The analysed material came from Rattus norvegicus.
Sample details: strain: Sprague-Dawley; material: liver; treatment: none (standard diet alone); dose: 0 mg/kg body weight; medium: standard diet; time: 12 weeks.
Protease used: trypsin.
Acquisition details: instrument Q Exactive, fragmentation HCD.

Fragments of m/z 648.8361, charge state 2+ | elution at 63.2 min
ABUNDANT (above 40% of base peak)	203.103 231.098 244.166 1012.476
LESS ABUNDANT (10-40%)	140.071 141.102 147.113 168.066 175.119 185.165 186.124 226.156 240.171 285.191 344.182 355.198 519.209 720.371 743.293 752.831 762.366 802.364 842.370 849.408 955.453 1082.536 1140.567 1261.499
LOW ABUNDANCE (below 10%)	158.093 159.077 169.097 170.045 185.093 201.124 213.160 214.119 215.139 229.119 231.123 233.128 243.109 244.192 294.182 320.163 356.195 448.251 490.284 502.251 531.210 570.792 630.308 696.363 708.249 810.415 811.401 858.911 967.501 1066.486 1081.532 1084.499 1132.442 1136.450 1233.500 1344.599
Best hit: (+57.02)-VKYETELAMR (0.65); or VK(+57.02)YETELAMR (0.05)
Same sequence; the site is what is uncertain.
Measured neutral mass: 1295.658 Da
Fragment annotation for the first candidate: 175.119 -> y1, 490.284 -> y4, 720.371 -> y6, 849.408 -> y7, 1012.476 -> y8, 1140.567 -> y9, 570.792 -> y9^2, 285.191 -> b2, 448.251 -> b3, 158.093 -> y1-NH3